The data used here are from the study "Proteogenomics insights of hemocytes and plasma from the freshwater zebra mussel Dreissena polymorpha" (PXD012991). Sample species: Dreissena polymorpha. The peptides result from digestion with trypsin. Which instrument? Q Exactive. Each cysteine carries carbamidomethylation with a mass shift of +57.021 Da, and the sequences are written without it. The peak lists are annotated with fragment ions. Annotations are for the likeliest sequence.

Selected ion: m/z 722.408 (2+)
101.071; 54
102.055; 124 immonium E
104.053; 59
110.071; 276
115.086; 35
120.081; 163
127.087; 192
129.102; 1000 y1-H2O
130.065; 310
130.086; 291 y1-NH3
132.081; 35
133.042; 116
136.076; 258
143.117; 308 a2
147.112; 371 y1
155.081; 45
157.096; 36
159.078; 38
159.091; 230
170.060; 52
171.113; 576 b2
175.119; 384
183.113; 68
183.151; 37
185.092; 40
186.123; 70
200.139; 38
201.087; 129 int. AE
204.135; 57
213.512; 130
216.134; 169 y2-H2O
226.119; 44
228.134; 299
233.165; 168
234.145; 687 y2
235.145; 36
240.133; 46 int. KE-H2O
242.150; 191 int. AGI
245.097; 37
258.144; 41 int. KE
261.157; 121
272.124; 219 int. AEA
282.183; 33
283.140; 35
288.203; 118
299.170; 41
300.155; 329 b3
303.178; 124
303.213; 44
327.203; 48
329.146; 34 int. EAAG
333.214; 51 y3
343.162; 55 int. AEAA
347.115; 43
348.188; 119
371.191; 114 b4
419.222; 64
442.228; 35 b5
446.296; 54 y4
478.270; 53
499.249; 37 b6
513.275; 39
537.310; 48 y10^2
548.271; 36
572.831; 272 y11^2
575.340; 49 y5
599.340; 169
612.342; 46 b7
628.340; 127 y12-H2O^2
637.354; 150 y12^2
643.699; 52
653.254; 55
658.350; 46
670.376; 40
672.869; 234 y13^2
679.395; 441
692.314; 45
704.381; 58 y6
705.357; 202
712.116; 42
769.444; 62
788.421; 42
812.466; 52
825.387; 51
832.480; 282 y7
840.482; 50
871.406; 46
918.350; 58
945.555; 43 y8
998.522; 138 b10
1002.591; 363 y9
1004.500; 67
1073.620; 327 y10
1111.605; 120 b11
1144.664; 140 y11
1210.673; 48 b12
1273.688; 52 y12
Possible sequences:
1. VAEAAGIKEELVSK (confident)
Cleavages seen: 13 of 13 | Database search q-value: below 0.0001 | Protein: NAC-A/B domain-containing protein (DPMN_080281, A0A9D3YUQ8) | Precursor neutral mass: 1442.801 Da